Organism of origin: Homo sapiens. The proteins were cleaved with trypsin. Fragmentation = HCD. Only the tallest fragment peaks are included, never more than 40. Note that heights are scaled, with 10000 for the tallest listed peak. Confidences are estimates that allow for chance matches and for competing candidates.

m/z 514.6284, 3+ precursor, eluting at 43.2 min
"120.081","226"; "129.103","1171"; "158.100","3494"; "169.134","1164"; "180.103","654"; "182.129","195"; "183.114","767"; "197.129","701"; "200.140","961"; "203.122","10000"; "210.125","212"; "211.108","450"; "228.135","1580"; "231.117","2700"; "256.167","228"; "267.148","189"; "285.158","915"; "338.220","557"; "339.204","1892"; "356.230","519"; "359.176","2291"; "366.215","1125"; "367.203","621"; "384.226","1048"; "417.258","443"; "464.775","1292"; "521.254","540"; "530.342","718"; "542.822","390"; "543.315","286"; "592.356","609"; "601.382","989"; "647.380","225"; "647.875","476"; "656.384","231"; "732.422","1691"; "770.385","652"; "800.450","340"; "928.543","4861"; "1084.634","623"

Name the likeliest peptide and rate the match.
MVQVGVPVMAIRNK [99%]

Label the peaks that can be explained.
  129.103 y1-H2O
  169.134 int. VP-CO
  197.129 int. VP
  200.140 int. VQ-CO
  203.122 a2
  228.135 int. VQ
  231.117 b2
  256.167 int. VGV
  285.158 int. QVG
  359.176 b3
  384.226 int. VQVG
  417.258 y3
  464.775 y8²⁺
  530.342 y4
  542.822 y10²⁺
  592.356 y11²⁺
  601.382 y5
  647.875 y12-NH3²⁺
  656.384 y12²⁺
  732.422 y6
  928.543 y8
  1084.634 y10

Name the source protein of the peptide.
WASH complex subunit 3 (WASHC3, Q9Y3C0), residues 142 to 155.

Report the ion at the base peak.
The ion at m/z 203.122 is a2, corresponding to the first 2 residues (MV), charge 1+, minus CO.